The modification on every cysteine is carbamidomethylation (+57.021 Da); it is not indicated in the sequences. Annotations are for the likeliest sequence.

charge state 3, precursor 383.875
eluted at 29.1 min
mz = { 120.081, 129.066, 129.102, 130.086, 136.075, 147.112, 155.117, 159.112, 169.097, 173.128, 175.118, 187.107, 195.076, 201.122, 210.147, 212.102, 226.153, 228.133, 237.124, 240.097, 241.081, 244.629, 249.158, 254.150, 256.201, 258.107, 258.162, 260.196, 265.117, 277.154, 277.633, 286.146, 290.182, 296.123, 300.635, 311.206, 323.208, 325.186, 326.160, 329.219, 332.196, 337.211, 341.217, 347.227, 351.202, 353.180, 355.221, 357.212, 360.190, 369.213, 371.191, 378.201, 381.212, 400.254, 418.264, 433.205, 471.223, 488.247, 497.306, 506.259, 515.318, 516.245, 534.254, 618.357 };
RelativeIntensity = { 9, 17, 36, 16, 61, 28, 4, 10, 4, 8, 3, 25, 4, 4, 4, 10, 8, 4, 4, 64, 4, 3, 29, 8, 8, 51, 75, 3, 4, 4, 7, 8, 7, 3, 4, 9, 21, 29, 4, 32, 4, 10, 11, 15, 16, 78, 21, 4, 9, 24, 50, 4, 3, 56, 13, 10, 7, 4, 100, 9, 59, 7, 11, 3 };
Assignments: y1-H2O = 129.102, y1-NH3 = 130.086, immonium Y = 136.075, y1 = 147.112, int(PA) = 169.097, y4-NH3++ = 201.122, int(YT-CO) = 237.124, b2-H2O = 240.097, b2-NH3 = 241.081, y5-H2O++ = 249.158, b2 = 258.107, y5++ = 258.162, y2 = 260.196, int(YT) = 265.117, int(LY) = 277.154, y3-H2O = 329.219, y3 = 347.227, b3-H2O = 353.180, int(PASL) = 369.213, b3 = 371.191, precursor-NH3+++ = 378.201, y7-H2O++ = 381.212, y4-H2O = 400.254, y4 = 418.264, int(YTPA) = 433.205, y5-H2O = 497.306, a4 = 506.259, y5 = 515.318, b4-H2O = 516.245, b4 = 534.254
Best candidate: EQLYTPASLK
Match probability: 99%
Next best: none in contention
Mods: none
Intensity explained: 74%
Bond coverage: 8 of 9
Neutral mass: 1148.603 Da
Order not shown by the fragments: E1-Q2

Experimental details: The biological source of the sample is Homo sapiens. Digested with trypsin. Peptides were fragmented with HCD.